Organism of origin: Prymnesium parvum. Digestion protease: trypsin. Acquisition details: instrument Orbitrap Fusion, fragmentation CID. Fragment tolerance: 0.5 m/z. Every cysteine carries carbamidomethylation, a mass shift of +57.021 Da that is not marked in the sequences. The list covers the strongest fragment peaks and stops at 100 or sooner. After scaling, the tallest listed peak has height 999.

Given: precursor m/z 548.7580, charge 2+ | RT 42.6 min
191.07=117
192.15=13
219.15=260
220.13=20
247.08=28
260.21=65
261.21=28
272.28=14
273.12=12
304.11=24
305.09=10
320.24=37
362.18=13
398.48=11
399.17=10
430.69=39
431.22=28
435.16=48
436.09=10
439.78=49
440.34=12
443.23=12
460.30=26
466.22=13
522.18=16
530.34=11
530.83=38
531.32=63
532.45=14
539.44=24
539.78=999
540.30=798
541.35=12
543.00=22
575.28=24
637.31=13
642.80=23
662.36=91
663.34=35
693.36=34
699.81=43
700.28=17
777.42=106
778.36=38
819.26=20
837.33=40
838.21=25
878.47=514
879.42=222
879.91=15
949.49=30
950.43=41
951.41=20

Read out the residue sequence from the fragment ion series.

Neutral mass 1095.501 Da (precursor m/z 548.7580, 2+).

y series, C-terminal residue first, counted from water plus a proton (19.018):
y2 260.21: +241.19 = a gap that may be K/Q + L/I (this step gives no order)
y4 460.30: +200.09 = a gap that may be A + E, or L/I + S, or T + V (this step gives no order)
y5 575.28: +114.98 = D
y6 662.36: +87.08 = S
y7 777.42: +115.06 = D
y8 878.47: +101.05 = T
y9 949.49: +71.02 = A
Subtracting the last y ion from MH+: 147.02 = F

b fragments, read from the N-terminus, starting with one proton (1.007):
b2 219.15: +218.14 = a gap that may be A + F, or A + M(+15.99), or M + S (this step gives no order)
b3 320.24: +101.09 = T
b4 435.16: +114.92 = D
b6 637.31: +202.15 = a gap that may be A + M, or D + S, or T + T (this step gives no order)
b8 837.33: +200.02 = a gap that may be A + E, or L/I + S, or T + V (this step gives no order)
b9 950.43: +113.10 = L/I
From the final b ion to the full peptide (MH+, water subtracted): 128.07 = K/Q

From these steps alone: FATDSD[200.02]L(K/Q). Read L as L or I.

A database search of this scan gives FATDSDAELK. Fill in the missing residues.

AE weighs 200.080, for the gap of 200.02.
Whole peptide: calculated 1095.508 Da, measured 1095.501.

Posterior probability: 99%
Explained peaks:
191.07 a2
219.15 b2
260.21 y2
320.24 b3
435.16 b4
436.09 b4 M+1
439.78 y8 2+
460.30 y4
539.78 precursor-H2O 2+
575.28 y5
637.31 b6
662.36 y6
663.34 y6 M+1
777.42 y7
778.36 y7 M+1
837.33 b8
838.21 b8 M+1
878.47 y8
879.42 y8 M+1
949.49 y9
950.43 b9
951.41 b9 M+1